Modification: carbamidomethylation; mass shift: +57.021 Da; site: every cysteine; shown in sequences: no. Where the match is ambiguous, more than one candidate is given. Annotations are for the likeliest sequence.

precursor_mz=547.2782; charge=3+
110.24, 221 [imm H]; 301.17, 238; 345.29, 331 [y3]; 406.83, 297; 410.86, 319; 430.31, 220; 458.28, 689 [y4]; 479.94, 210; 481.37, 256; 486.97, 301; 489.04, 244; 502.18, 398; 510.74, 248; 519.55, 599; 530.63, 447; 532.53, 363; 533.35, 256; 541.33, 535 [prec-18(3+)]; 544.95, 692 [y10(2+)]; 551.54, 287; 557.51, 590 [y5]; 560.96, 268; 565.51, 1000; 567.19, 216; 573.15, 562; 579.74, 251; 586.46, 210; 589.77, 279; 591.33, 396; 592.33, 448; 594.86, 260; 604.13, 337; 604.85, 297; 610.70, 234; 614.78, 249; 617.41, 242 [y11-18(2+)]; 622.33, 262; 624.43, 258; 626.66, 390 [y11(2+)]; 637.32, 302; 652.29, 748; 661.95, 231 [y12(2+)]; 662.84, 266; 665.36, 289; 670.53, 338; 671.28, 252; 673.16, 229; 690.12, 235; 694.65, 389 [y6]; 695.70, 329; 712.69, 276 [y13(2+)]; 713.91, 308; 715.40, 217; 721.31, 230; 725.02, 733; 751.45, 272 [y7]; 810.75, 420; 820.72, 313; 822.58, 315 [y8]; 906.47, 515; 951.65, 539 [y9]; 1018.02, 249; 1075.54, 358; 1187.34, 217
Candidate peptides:
* ESTAYHEAGHVIIGR (confidence 0.99)
Mass error: +0.8 ppm | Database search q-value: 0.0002 | From protein: ATP-dependent zinc metalloprotease FtsH (ftsH, P57462) | Protein positions: 409-423 | Precursor neutral mass: 1638.813 Da

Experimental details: Taxonomy: Buchnera aphidicola str. APS (Acyrthosiphon pisum). Buchnera cells isolated from pea aphids, lysed (lysozyme, EDTA, Triton, DNase), pH 10, 5000g spins, 30,000g pellet in TET buffer; SDS-PAGE bands excised; C18 nanoLC-MS/MS on Orbitrap Fusion, HCD; SEQUEST/Proteome Discoverer. Recorded for this sample: strain: APS (symbiont of Acyrthosiphon pisum); material: Buchnera cells isolated from pea aphids; host: Acyrthosiphon pisum line LSR1, 4th instar. Protease: trypsin. Measurements were performed with Orbitrap Fusion as the instrument. Fragment tolerance: 0.5 m/z.